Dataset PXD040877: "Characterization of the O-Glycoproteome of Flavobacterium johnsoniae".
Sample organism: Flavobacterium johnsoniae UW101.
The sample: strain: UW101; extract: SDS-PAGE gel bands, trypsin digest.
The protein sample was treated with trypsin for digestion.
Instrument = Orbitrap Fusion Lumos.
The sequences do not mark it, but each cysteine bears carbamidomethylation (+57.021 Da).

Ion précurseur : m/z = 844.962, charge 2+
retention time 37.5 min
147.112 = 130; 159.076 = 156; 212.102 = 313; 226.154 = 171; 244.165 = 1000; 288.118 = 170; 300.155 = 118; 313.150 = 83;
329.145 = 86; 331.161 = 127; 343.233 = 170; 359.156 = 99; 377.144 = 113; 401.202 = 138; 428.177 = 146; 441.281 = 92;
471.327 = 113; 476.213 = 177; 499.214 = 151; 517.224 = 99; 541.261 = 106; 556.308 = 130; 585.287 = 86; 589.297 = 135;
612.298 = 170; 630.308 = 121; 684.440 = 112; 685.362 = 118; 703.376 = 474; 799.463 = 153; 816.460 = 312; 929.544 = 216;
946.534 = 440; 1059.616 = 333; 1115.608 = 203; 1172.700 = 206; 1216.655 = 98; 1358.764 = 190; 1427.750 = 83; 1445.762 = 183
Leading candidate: ASATGELIFDNVKVPK, 0.99
Modified residues: none
Chemical formula: C76H125N19O24
Share of listed intensity explained: 73%
Observed mass: 1687.909 Da
Ion assignments:
147.112 = 130 [y(1)]; 159.076 = 156 [b(2)]; 212.102 = 313 [b(3)-H2O]; 226.154 = 171 [y(2)-H2O]; 244.165 = 1000 [y(2)]; 288.118 = 170 [int(TGE)]; 300.155 = 118 [int(GEL)]; 313.150 = 83 [b(4)-H2O];
329.145 = 86 [int(DNV)]; 331.161 = 127 [b(4)]; 343.233 = 170 [y(3)]; 359.156 = 99 [int(ATGE)]; 377.144 = 113 [int(FDN)]; 401.202 = 138 [int(TGEL)]; 428.177 = 146 [?]; 441.281 = 92 [int(NVKV)];
471.327 = 113 [y(4)]; 476.213 = 177 [int(FDNV)]; 499.214 = 151 [b(6)-H2O]; 517.224 = 99 [b(6)]; 541.261 = 106 [?]; 556.308 = 130 [?]; 585.287 = 86 [?]; 589.297 = 135 [?];
612.298 = 170 [b(7)-H2O]; 630.308 = 121 [b(7)]; 684.440 = 112 [y(6)]; 685.362 = 118 [?]; 703.376 = 474 [?]; 799.463 = 153 [y(7)]; 816.460 = 312 [?]; 929.544 = 216 [?];
946.534 = 440 [y(8)]; 1059.616 = 333 [y(9)]; 1115.608 = 203 [?]; 1172.700 = 206 [y(10)]; 1216.655 = 98 [?]; 1358.764 = 190 [y(12)]; 1427.750 = 83 [b(14)-H2O]; 1445.762 = 183 [b(14)]